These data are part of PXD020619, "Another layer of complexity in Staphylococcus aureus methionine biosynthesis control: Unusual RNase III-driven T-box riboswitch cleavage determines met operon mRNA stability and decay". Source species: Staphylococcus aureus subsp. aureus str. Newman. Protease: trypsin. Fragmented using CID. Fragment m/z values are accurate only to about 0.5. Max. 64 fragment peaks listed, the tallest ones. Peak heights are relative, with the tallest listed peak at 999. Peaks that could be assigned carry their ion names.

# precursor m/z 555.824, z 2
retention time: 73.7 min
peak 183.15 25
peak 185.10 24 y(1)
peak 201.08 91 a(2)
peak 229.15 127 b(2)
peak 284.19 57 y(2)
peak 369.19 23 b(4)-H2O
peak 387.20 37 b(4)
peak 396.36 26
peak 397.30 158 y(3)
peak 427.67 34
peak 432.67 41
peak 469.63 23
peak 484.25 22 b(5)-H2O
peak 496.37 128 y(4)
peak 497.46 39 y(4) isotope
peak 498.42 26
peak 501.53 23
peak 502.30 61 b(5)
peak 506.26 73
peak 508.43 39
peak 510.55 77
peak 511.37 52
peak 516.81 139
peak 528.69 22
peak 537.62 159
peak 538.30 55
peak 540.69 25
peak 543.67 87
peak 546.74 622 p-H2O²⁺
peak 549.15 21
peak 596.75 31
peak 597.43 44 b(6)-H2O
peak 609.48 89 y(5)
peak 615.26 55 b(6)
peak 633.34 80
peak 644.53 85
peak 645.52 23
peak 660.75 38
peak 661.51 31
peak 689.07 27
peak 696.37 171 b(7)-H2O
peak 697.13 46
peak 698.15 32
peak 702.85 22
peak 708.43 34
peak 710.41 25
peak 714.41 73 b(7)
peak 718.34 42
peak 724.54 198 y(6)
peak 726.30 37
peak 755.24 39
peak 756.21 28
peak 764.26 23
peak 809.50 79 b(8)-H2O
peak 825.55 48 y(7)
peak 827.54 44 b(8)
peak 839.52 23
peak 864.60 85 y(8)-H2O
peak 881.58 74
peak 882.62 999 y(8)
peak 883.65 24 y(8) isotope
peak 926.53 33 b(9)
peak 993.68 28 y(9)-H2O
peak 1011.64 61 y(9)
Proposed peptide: VEGTDLVIVR(+10)
Estimated probability: 0.99
Modifications: a heavy SILAC label on R10; Elemental formula: C42[13C]6H85N9[15N]4O16; Calculated mass: 1109.6320 Da; Explained intensity: 67%; Bonds covered: 9 of 9; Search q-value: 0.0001; Source protein: 3-isopropylmalate dehydrogenase (leuB, P65100)